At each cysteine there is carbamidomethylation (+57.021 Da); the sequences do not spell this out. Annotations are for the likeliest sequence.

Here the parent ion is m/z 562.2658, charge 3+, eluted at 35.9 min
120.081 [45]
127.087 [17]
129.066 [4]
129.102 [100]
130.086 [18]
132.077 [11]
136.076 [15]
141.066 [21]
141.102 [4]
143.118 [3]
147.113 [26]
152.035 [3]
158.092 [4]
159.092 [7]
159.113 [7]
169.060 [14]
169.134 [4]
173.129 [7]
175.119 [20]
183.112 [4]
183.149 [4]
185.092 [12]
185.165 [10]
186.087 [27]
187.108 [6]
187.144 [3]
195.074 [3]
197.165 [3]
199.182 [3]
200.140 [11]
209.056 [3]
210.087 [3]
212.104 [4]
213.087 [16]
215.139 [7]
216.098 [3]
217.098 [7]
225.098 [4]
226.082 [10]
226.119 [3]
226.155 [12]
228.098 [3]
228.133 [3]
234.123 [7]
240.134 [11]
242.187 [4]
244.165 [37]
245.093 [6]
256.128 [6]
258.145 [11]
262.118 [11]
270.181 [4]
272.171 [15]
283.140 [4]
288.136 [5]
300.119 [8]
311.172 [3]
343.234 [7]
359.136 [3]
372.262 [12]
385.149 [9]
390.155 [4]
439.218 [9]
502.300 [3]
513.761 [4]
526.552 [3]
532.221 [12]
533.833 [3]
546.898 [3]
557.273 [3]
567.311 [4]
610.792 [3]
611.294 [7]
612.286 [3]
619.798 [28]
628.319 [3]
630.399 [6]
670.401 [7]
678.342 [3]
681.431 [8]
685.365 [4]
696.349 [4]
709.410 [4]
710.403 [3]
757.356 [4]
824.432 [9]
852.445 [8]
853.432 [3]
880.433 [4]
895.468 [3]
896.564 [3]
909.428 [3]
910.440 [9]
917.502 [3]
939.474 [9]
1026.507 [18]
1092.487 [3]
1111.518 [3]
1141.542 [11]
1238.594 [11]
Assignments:
y1 147.113
y3 439.218
y4 567.311
y5 696.349
y7 852.445
y8 939.474
y9 1026.507
y9^2 513.761
y10 1141.542
y11 1238.594
y11^2 619.798
b2 186.087
y1-H2O 129.102
y1-NH3 130.086
y2-H2O 258.145
y5-H2O 678.342
y11-H2O^2 610.792
b2-NH3 169.060
a2 158.092
int PDS 300.119
F immonium 120.081
Y immonium 136.076
Proposed peptide: ANFNPDSSGVEKYEK (99%)
Modifications: none
Elemental formula: C73H109N19O27
Theoretical neutral mass: 1683.7740 Da
Precursor mass error: +0.9 ppm
Cleavages seen: 10 of 14
Protein: Thiaminase-2/PQQC domain-containing protein (DPMN_120803, A0A9D4GP05)
Position in protein: 188-202
Measured neutral mass: 1683.776 Da
Residues the ladder does not order: A1-N2, F3-N4, G9-V10, Y13-E14

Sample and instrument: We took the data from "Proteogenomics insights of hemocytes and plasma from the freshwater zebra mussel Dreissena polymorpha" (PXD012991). Sample from Dreissena polymorpha. Protein digestion was performed with trypsin. Data acquired on Q Exactive.